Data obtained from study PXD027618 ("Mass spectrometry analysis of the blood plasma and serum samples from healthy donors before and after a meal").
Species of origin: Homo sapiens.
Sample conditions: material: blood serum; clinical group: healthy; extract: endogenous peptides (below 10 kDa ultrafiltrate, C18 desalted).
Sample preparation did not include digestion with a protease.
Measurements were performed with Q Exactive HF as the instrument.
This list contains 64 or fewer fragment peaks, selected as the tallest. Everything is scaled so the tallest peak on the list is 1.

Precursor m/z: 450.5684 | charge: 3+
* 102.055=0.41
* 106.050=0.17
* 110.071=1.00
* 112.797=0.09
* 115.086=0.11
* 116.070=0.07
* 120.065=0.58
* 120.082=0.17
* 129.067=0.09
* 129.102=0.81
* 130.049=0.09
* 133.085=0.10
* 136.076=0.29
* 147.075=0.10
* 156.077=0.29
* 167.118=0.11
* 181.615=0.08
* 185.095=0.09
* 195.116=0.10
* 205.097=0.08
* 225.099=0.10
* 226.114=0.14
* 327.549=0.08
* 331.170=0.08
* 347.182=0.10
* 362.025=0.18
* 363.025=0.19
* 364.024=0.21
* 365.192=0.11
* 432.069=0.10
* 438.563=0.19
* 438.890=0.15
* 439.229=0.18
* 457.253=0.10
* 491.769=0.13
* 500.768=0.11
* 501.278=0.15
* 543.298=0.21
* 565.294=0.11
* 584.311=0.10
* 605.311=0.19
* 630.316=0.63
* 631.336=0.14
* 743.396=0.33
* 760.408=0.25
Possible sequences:
1) SSRIGEIKEETT (99%)
Molecular formula: C55H96N16O23
Mass error: -0.0 ppm
Explained intensity: 29%
Bond coverage: 7 of 11
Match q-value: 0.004
Protein: Kininogen-1 (KNG1, P01042)
Measured neutral mass: 1348.683 Da
Residues the ladder does not order: S1-R3, I4-G5, K8-E9
Marked peaks: 102.055 y1-H2O+ | 120.065 y1+ | 147.075 a2+ | 331.170 b3+ | 491.769 b9-H2O++ | 500.768 b9++ | 501.278 b5+ | 565.294 b10++ | 630.316 b6+ | 743.396 b7+